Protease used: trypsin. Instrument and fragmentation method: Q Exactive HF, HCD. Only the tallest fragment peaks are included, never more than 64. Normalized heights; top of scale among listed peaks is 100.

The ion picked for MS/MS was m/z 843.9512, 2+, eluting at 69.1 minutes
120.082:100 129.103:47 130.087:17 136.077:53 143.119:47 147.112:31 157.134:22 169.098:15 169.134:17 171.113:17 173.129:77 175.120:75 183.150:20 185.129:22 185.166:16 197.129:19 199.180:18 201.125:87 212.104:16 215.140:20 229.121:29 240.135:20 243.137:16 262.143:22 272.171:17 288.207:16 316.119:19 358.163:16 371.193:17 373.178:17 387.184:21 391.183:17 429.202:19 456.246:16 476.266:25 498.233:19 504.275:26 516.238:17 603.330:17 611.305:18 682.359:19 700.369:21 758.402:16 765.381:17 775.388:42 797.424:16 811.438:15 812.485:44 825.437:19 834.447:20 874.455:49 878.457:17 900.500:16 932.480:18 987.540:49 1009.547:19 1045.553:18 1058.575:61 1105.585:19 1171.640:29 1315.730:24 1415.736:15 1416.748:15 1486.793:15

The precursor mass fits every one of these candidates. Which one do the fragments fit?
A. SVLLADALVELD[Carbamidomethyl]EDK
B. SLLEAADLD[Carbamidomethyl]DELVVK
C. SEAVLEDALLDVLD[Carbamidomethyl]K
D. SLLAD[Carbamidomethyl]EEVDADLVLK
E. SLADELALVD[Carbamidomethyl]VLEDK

(E)
Matched b and y ions by option: 3 for A, 5 for B, 3 for C, 3 for D and 15 for E.

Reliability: good
Identified fragments: 129.10 = y1-H2O, 130.09 = y1-NH3, 147.11 = y1, 173.13 = a2, 201.13 = b2, 262.14 = y2, 358.16 = int DEL, 371.19 = int VD[Carbamidomethyl]V, 373.18 = y3-H2O, 387.18 = b4, 391.18 = y3, 429.20 = int LADE, 456.25 = int ALVD[Carbamidomethyl], 504.28 = y4, 516.24 = b5, 603.33 = y5, 611.31 = b6-H2O, 775.39 = y6, 874.46 = y7, 987.54 = y8, 1058.58 = y9, 1171.64 = y10, 1415.74 = y12, 1416.75 = y12 13C, 1486.79 = y13